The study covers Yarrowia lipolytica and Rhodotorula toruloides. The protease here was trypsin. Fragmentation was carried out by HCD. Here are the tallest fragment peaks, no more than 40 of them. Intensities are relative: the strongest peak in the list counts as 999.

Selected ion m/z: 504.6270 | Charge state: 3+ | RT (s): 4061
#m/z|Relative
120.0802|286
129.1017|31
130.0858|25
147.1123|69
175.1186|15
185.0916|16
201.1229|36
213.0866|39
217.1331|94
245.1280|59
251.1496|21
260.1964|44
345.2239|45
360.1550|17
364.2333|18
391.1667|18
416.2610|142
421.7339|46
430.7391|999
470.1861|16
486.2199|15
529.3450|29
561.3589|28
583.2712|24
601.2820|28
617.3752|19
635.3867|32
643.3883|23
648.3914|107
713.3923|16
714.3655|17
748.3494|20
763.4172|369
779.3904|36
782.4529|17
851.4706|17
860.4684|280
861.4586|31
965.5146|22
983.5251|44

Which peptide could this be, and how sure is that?
1. IHILGTFSNIAVAR | 99%

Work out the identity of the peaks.
120.0802 (immonium F); 860.4684 (y8-NH3); 416.2610 (y4); 345.2239 (y3); 983.5251 (b9); 635.3867 (b6); 529.3450 (y5); 643.3883 (y6); 965.5146 (b9-H2O); 251.1496 (b2); 617.3752 (b6-H2O); 364.2333 (b3); 851.4706 (b8-H2O); 782.4529 (b7); 713.3923 (y7-NH3); 175.1186 (y1)

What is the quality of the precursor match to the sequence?
Calculated m/z: 504.6279; error: -1.9 ppm.

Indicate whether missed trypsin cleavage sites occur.
No site was missed.